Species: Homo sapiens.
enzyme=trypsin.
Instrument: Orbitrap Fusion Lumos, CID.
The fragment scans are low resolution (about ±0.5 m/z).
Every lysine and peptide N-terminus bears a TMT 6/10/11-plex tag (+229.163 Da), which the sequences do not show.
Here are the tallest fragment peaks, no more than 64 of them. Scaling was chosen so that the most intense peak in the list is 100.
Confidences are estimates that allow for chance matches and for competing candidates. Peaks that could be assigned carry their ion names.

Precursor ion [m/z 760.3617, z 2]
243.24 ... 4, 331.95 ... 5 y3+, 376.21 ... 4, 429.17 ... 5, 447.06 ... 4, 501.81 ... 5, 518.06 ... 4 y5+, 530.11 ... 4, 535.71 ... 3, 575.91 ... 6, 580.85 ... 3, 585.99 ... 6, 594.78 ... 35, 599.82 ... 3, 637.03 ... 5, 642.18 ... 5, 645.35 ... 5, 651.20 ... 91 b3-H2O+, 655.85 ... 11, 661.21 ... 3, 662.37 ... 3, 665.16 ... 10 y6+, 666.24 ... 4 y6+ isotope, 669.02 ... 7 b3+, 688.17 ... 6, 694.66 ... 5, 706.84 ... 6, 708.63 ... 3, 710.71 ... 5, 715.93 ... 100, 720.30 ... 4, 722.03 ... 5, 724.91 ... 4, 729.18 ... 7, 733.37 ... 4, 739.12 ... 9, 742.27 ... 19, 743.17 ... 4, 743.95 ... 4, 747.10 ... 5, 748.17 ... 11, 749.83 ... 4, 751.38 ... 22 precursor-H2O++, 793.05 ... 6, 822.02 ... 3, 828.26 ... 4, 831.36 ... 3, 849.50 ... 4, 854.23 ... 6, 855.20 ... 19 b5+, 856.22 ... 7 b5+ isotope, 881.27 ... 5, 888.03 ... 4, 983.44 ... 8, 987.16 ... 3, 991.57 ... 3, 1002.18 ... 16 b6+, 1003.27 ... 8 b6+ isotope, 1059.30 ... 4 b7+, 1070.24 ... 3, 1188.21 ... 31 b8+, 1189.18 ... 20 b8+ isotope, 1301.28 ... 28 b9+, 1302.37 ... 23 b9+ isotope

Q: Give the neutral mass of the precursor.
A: 1518.709 Da. Working: subtract the proton mass 1.00728 from the m/z, then multiply by 2.

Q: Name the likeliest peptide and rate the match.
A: EYFGEFGEIEA
Estimated probability: 99%
Next best: none

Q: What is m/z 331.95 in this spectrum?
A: That peak, m/z 331.95, is y3+: the last 3 residues (IEA), charge 1+.

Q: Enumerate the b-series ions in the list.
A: b3, b5, b6, b7, b8 and b9.

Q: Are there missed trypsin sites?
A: None present.